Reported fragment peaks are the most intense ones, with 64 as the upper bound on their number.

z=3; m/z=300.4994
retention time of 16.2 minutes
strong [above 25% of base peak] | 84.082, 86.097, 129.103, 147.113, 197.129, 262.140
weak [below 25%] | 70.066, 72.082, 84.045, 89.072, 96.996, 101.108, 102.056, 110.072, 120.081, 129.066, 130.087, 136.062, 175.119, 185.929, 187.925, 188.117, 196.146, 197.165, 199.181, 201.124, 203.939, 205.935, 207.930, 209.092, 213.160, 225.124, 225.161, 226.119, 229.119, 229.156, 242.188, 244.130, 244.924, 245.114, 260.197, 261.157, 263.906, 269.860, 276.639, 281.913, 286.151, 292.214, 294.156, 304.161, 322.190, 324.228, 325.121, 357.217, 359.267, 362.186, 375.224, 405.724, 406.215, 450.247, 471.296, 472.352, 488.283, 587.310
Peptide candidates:
1) AQIHQFR (weak)
Neutral mass: 898.476 Da
What each peak is: 175.119: y1 | 322.190: y2 | 587.310: y4 | 294.156: y4++ | 450.247: b4 | 406.215: y6-NH3++ | 84.045: immonium Q-NH3 | 86.097: immonium L/I | 110.072: immonium H | 120.081: immonium F

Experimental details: The sample analysed here came from Homo sapiens. The sample: treatment: vehicle (DMSO); time: 7 h; method: label-free. Proteins were digested with trypsin. Method used for fragmentation: HCD.